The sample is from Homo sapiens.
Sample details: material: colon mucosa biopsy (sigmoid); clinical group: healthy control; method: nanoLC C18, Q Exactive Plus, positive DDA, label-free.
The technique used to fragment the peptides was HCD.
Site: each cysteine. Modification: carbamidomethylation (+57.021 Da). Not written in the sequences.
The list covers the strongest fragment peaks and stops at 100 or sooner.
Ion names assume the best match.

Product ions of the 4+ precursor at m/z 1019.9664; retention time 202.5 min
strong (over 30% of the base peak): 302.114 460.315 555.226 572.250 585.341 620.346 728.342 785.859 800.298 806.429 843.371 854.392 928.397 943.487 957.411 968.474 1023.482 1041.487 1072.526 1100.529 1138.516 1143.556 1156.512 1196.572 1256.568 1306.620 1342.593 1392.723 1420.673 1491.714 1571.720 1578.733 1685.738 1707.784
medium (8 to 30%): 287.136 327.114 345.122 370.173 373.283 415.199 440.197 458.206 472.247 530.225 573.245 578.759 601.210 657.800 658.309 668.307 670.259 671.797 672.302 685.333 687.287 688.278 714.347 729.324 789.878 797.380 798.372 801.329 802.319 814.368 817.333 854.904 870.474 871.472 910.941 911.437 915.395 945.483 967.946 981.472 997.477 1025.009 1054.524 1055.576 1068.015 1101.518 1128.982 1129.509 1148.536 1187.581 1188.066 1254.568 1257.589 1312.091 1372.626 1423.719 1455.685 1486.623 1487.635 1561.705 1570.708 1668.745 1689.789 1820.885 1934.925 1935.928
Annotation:
- y3, 373.28
- y4, 460.32
- y5, 620.35
- y6, 806.43
- y7, 943.49
- y7^2+, 472.25
- y8, 1072.53
- y9, 1143.56
- y10, 1306.62
- y11, 1420.67
- y12, 1491.71
- y13, 1578.73
- y13^2+, 789.88
- y14, 1707.78
- y14^2+, 854.39
- y15, 1820.89
- y15^2+, 910.94
- y16, 1934.93
- y16^2+, 967.95
- y18^2+, 1068.02
- y20^2+, 1196.57
- b3, 287.14
- b7, 800.30
- b8, 928.40
- b9, 1041.49
- b10, 1156.51
- b10^2+, 578.76
- b11, 1342.59
- b11^2+, 671.80
- b12, 1455.69
- b12^2+, 728.34
- b13, 1570.71
- b13^2+, 785.86
- b14, 1685.74
- b14^2+, 843.37
- b19^2+, 1128.98
- y8-18, 1054.52
- y13-17, 1561.71
- y14-18, 1689.79
- y20-17^2+, 1188.07
- b4-18, 370.17
- b9-18, 1023.48
- b10-18, 1138.52
- int DW, 302.11
- int PCS-18, 327.11
- int PCS, 345.12
- int LDW, 415.20
- int PCSL, 458.21
- int DWLD, 530.23
- int PCSLN, 572.25
- int PCSLNI, 685.33
- b11^2+ isotope, 672.30
- y15^2+ isotope, 911.44
- b13 isotope, 1571.72
- y16 isotope, 1935.93
Leading candidate: AQSTCHDKLDWLDDPCSLNIESANYAEHWCSLLK [99%]
Modifications: only the fixed ones
Theoretical neutral mass: 4075.8139 Da
Residues the ladder does not order: A1-S3, T4-D7, P15-C16, S17-L18, L32-K34